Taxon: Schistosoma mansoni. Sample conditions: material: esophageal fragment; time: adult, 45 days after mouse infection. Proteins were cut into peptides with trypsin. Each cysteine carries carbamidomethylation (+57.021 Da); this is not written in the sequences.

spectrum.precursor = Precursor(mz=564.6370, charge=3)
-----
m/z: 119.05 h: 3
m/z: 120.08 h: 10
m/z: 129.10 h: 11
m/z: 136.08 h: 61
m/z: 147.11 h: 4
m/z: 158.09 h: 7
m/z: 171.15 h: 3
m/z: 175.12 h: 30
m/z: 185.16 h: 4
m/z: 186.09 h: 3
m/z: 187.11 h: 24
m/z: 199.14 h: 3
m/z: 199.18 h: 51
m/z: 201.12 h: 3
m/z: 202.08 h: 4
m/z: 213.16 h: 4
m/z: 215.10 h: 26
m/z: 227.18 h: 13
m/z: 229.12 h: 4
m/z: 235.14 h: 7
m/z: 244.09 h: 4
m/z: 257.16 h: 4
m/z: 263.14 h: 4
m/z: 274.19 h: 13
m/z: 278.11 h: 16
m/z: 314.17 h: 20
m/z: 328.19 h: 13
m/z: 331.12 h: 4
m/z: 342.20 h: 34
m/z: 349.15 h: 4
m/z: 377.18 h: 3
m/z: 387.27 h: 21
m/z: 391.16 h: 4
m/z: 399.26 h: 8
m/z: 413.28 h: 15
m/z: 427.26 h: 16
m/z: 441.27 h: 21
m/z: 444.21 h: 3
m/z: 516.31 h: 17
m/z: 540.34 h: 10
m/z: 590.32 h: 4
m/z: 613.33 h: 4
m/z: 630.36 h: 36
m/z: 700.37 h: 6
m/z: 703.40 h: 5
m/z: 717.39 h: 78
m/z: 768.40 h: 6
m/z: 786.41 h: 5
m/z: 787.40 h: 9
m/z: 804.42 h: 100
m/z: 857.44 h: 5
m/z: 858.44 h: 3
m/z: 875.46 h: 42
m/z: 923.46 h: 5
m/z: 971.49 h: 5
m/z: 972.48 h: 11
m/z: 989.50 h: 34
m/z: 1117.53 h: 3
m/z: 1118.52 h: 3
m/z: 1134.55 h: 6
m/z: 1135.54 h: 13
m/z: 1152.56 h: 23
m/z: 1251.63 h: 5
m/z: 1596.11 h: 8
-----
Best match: IIDVVYNASSNELVR
Conf.: 99%
Also possible: none
Modified residues: none
Calculated mass: 1690.8890 Da
Precursor error: +0.1 ppm
Intensity explained: 93%
Backbone bonds with an ion: 13 of 14
Species: Schistosoma mansoni
Neutral mass: 1690.889 Da
Order not shown by the fragments: none
Annotated peaks: 175.12 (y1 +R); 274.19 (y2 +V); 387.27 (y3 +L); 516.31 (y4 +E); 630.36 (y5 +N); 717.39 (y6 +S); 804.42 (y7 +S); 875.46 (y8 +A); 989.50 (y9 +N); 1152.56 (y10 +Y); 1251.63 (y11 +V); 227.18 (b2 +II); 342.20 (b3 +D); 441.27 (b4 +V); 540.34 (b5 +V); 703.40 (b6 +Y); 158.09 (y1-NH3); 257.16 (y2-NH3); 613.33 (y5-NH3); 700.37 (y6-NH3); 786.41 (y7-H2O); 787.40 (y7-NH3); 857.44 (y8-H2O); 858.44 (y8-NH3); 971.49 (y9-H2O); 972.48 (y9-NH3); 1134.55 (y10-H2O); 1135.54 (y10-NH3); 199.18 (a2); 413.28 (a4); 171.15 (int. VV-CO); 185.16 (int. LV-CO); 186.09 (int. NA); 187.11 (int. DV-CO); 199.14 (int. VV); 201.12 (int. ID-CO); 202.08 (int. SN); 213.16 (int. LV); 215.10 (int. DV); 229.12 (int. ID); 235.14 (int. VY-CO); 244.09 (int. NE); 263.14 (int. VY); 278.11 (int. YN); 314.17 (int. DVV); 328.19 (int. IDV); 331.12 (int. SNE); 349.15 (int. YNA); 377.18 (int. VYN); 427.26 (int. IDVV); 444.21 (int. SNEL); 136.08 (imm Y)